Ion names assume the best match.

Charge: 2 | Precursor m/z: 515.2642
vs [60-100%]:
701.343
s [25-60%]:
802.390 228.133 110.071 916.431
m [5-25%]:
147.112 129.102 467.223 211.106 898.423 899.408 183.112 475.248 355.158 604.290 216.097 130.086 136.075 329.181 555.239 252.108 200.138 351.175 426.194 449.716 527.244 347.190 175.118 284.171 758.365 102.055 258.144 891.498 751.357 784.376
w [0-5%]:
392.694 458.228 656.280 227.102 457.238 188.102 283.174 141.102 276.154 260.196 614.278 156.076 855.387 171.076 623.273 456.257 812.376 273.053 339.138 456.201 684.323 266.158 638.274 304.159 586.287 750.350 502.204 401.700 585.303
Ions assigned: y1+ +K 147.112, y2+ +E 276.154, y3+ +A 347.190, y4+ +Q 475.248, y5+ +E 604.290, y6+ +P 701.343, y6++ 351.175, y7+ +T 802.390, y7++ 401.700, y8+ +N 916.431, b2+ +IN 228.133, b3+ +T 329.181, y1-H2O+ 129.102, y1-NH3+ 130.086, y2-H2O+ 258.144, y4-H2O+ 457.238, y6-NH3+ 684.323, y7-H2O+ 784.376, y7-H2O++ 392.694, y8-H2O+ 898.423, y8-NH3+ 899.408, y8-H2O++ 449.716, b2-NH3+ 211.106, a2+ 200.138, internal-NT-CO 188.102, internal-NT 216.097, internal-PE 227.102, internal-PEQ 355.158, internal-PEQA 426.194, internal-PEQAE 555.239, imm E 102.055
Ranked matches:
#1 INTPEQAEK: 99%
Modifications: none | Molecular formula: C43H72N12O17 | Calculated mass: 1028.5138 Da | Error: +0.0 ppm | From protein: 2,4-dienoyl-CoA reductase (VC_1993, Q9KQK5) | Protein positions: 289-297 | Measured neutral mass: 1028.514 Da | Residues the ladder does not order: none

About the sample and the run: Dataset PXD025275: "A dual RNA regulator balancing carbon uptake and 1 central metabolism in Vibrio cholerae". Origin (species): Vibrio cholerae O1 biovar El Tor str. N16961. Sample details: material: cell lysate immunoprecipitate; genotype: wild type with SPA-tagged vcdP over-expression plasmid; treatment: anti-FLAG pull-down; medium: LB; time: mid-log phase. Digestion enzyme: trypsin. Acquisition: HCD on Q Exactive Plus.